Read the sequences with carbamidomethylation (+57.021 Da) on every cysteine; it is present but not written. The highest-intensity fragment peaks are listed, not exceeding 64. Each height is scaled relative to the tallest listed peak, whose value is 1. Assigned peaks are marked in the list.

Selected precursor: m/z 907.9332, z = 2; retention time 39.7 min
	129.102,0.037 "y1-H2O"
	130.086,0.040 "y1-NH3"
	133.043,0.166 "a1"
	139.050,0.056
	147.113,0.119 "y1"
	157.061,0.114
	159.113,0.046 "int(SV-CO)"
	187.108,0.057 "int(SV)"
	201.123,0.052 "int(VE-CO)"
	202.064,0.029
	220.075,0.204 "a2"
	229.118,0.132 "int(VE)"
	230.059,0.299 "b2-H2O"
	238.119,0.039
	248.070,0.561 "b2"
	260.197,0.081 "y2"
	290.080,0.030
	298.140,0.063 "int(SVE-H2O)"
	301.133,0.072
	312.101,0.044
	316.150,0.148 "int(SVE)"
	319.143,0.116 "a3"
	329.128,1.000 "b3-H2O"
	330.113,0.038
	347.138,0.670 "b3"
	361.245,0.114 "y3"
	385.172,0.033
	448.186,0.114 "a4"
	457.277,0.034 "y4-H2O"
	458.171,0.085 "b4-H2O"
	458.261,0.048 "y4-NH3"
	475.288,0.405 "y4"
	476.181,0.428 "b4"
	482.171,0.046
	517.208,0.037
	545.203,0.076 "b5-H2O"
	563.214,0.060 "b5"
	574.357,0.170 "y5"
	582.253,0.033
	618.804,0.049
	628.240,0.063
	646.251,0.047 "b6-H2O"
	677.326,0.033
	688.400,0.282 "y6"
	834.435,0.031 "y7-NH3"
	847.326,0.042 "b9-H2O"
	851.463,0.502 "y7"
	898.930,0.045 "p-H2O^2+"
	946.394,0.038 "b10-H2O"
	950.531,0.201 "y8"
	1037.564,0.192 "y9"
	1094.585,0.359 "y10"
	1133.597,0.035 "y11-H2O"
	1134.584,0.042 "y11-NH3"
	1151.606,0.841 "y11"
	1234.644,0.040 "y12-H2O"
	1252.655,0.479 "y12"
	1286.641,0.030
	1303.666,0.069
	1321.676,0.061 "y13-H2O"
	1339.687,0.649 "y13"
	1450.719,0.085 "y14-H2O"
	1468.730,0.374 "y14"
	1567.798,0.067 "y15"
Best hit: CSVESTGGSVYNVNTIK (0.99)
Mods: only the fixed ones
Monoisotopic mass: 1813.8516 Da
Precursor mass error: +0.1 ppm
Share of listed intensity explained: 92%
Precursor neutral mass: 1813.852 Da

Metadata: Species in the dataset: Sulfurospirillum multivorans and Sulfurospirillum cavolei NBRC 109482. The sample: material: cells; extract: crude extract, short SDS gel cleanup. Proteins were digested with trypsin. The fragmentation method was HCD, and the measurements were made on Orbitrap Fusion.